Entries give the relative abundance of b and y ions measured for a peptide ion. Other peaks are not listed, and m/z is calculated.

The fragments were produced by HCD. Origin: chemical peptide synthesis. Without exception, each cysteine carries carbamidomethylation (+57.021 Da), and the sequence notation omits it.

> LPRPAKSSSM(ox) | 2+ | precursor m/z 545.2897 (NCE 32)
166.05 [100](y1) 253.09 [43](y2) 367.25 [33](b3) 375.73 [7](b7^2+) 419.25 [21](b8^2+) 462.77 [18](b9^2+) 488.75 [32](y9^2+) 535.34 [14](b5)
555.24 [6](y5) 663.43 [51](b6) 723.33 [18](y7) 750.46 [14](b7) 837.49 [18](b8) 924.53 [17](b9) 976.49 [7](y9)

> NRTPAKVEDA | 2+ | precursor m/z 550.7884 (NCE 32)
205.08 [16](y2) 271.15 [14](b2) 334.12 [13](y3) 334.70 [12](b6^2+) 372.20 [14](b3) 384.23 [59](b7^2+) 448.75 [69](b8^2+) 506.26 [64](b9^2+)
540.29 [97](b5) 561.29 [10](y5) 668.38 [100](b6) 729.38 [12](y7) 767.45 [53](b7)

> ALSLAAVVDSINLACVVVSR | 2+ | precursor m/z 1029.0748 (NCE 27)
175.12 [9](y1) 185.13 [4](b2) 262.15 [13](y2) 272.16 [13](b3) 361.22 [16](y3) 385.24 [3](b4) 456.28 [9](b5) 460.29 [9](y4)
527.32 [21](b6) 559.36 [3](y5) 626.39 [29](b7) 719.39 [15](y6) 725.46 [3](b8) 790.42 [24](y7) 840.48 [3](b9) 903.51 [12](y8)
1017.55 [42](y9) 1130.64 [22](y10) 1217.67 [31](y11) 1267.73 [2](b13) 1332.69 [74](y12) 1431.76 [100](y13) 1530.83 [45](y14) 1601.87 [28](y15)
1672.91 [16](y16)

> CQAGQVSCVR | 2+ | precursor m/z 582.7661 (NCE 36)
175.12 [23](y1) 289.10 [41](b2) 360.13 [16](b3) 434.22 [8](y3) 521.25 [38](y4) 620.32 [32](y5) 748.38 [16](y6) 805.40 [66](y7)
876.44 [100](y8) 1004.49 [3](y9)

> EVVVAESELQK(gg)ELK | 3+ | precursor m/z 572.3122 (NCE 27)
147.11 [25](y1) 229.12 [26](b2) 260.20 [10](y2) 328.19 [7](b3) 389.24 [9](y3) 427.26 [6](b4) 436.76 [6](y6^2+) 498.29 [13](b5)
544.80 [33](y8^2+) 609.32 [18](y9^2+) 627.33 [6](b6) 631.38 [24](y4) 644.84 [100](y10^2+) 694.38 [59](y11^2+) 728.37 [3](b12^2+) 743.91 [38](y12^2+)
759.44 [81](y5) 872.52 [18](y6) 1001.56 [6](y7) 1088.59 [20](y8) 1217.64 [4](y9) 1288.67 [7](y10)

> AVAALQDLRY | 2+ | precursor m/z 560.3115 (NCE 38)
171.11 [82](b2) 182.08 [2](y1) 242.15 [67](b3) 313.19 [17](b4) 338.18 [11](y2) 347.68 [1](y5^2+) 404.22 [3](y6^2+) 426.27 [1](b5)
451.27 [100](y3) 566.29 [28](y4) 694.35 [49](y5) 807.44 [43](y6) 878.47 [39](y7) 949.51 [77](y8) 1048.58 [1](y9)

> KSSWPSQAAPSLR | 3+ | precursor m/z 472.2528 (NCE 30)
175.12 [6](y1) 236.65 [14](y4^2+) 272.17 [1](y5^2+) 288.20 [1](y2) 293.65 [3](b5^2+) 375.24 [5](y3) 401.20 [3](b7^2+) 436.72 [4](b8^2+)
463.76 [2](y9^2+) 472.29 [100](y4) 489.25 [11](b4) 543.32 [13](y5) 614.36 [21](y6) 673.33 [4](b6) 742.42 [5](y7) 801.39 [10](b7)
829.45 [2](y8) 872.43 [8](b8)

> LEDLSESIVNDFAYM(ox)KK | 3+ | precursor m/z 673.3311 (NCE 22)
147.11 [4](y1) 243.13 [33](b2) 358.16 [13](b3) 471.24 [5](b4) 516.74 [5](y8^2+) 558.28 [3](b5) 566.28 [5](y9^2+) 585.31 [2](y4)
622.82 [1](y10^2+) 666.34 [8](y11^2+) 730.86 [6](y12^2+) 774.37 [34](y13^2+) 830.92 [10](y14^2+) 887.44 [5](b8) 888.43 [100](y15^2+) 918.44 [3](y7)
952.95 [24](y16^2+) 1032.48 [15](y8) 1131.55 [8](y9)

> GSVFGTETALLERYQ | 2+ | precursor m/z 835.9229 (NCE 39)
145.06 [11](b2) 147.08 [37](y1) 244.13 [29](b3) 310.14 [7](y2) 466.24 [56](y3) 595.28 [38](y4) 708.37 [56](y5) 821.45 [56](y6)
892.49 [58](y7) 993.54 [79](y8) 1122.58 [47](y9) 1223.63 [38](y10) 1280.65 [100](y11) 1427.72 [39](y12)

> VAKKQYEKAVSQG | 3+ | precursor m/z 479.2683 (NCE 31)
171.11 [42](b2) 204.10 [12](y2) 278.18 [5](b5^2+) 291.13 [8](y3) 299.21 [8](b3) 359.72 [3](b6^2+) 424.24 [8](b7^2+) 427.30 [3](b4)
488.28 [28](b8^2+) 523.80 [83](b9^2+) 555.36 [6](b5) 569.30 [14](y10^2+) 573.34 [100](b10^2+) 589.33 [7](y6) 616.85 [67](b11^2+) 633.35 [26](y11^2+)
668.86 [40](y12^2+) 680.88 [6](b12^2+) 847.47 [14](b7) 881.44 [3](y8) 975.56 [12](b8) 1046.60 [16](b9)

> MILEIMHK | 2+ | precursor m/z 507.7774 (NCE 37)
147.11 [13](y1) 245.13 [51](b2) 284.17 [100](y2) 358.22 [6](b3) 385.72 [3](y6^2+) 415.21 [43](y3) 442.26 [2](y7^2+) 487.26 [10](b4)
528.30 [35](y4) 600.34 [2](b5) 657.34 [37](y5) 770.42 [85](y6) 883.51 [14](y7)

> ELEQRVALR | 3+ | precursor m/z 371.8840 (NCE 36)
175.12 [100](y1) 243.13 [2](b2) 288.20 [36](y2) 307.71 [22](y5^2+) 359.24 [69](y3) 371.74 [76](y6^2+) 436.26 [63](y7^2+) 458.31 [61](y4)
492.80 [7](y8^2+)